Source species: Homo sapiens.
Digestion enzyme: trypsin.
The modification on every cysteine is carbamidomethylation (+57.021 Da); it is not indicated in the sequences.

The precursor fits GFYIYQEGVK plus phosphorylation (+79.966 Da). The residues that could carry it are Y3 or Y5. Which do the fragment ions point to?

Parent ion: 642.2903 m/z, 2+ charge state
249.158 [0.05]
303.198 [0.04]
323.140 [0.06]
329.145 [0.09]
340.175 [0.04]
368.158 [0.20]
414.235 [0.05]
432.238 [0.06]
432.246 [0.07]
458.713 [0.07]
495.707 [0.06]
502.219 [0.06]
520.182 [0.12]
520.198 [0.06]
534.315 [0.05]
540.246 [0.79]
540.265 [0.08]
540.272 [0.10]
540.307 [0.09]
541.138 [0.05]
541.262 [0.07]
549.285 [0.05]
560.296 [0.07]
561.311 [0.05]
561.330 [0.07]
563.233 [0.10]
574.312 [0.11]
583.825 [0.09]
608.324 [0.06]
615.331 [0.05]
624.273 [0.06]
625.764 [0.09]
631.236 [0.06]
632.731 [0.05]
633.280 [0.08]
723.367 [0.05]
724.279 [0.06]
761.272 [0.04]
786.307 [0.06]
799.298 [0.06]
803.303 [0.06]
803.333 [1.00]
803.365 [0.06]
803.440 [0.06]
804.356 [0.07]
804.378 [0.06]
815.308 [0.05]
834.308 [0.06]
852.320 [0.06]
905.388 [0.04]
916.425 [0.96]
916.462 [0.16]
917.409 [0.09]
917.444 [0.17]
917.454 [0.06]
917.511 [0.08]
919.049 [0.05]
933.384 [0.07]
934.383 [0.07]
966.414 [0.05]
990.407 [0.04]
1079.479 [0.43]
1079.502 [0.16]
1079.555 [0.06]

Position of the modification: Y5. Written out: GFYIY[Phospho]QEGVK. b3 at 368.158, y6 at 803.333 and y7 at 916.425: consistent with Y5, not with Y3.

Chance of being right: 0.99
Peak identities:
m/z 303.198: y3
m/z 368.158: b3
m/z 414.235: y4-H2O
m/z 432.246: y4
m/z 458.713: y7++
m/z 520.182: int(YIY[Phospho])
m/z 540.246: y8++
m/z 560.296: y5
m/z 633.280: p-H2O++
m/z 724.279: b5
m/z 786.307: y6-NH3
m/z 803.333: y6
m/z 834.308: b6-H2O
m/z 852.320: b6
m/z 916.425: y7
m/z 1079.479: y8